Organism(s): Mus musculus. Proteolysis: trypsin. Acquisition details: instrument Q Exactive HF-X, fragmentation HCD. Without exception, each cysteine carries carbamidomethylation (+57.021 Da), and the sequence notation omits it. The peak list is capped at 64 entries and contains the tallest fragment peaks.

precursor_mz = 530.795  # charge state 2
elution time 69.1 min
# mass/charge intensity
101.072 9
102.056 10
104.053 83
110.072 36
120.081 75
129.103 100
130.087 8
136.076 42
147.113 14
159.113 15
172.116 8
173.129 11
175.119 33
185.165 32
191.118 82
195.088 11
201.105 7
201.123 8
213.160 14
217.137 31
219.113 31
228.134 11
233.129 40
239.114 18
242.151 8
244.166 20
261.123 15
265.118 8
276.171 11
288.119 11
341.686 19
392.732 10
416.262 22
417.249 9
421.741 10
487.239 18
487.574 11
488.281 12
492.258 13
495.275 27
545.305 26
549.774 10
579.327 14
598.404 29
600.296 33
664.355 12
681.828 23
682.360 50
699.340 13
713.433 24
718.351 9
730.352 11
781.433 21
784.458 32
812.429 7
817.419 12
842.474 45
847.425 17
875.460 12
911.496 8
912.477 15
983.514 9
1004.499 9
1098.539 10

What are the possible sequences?
AFEDVRVPK
Assignment confidence: 0.99
Other candidates: n/a

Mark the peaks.
129.103 (y1-H2O); 191.118 (a2); 120.081 (F immonium); 842.474 (y7); 219.113 (b2); 598.404 (y5); 495.275 (y8++); 713.433 (y6); 244.166 (y2); 147.113 (y1); 817.419 (b7); 421.741 (y7++); 102.056 (E immonium); 718.351 (b6); 130.087 (y1-NH3); 201.105 (b2-H2O)

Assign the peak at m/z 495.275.
The peak at m/z 495.275 is the ion y8++, which here means the last 8 residues (FEDVRVPK), charge 2+.

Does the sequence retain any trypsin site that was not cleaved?
Yes; the enzyme missed 1, after R6.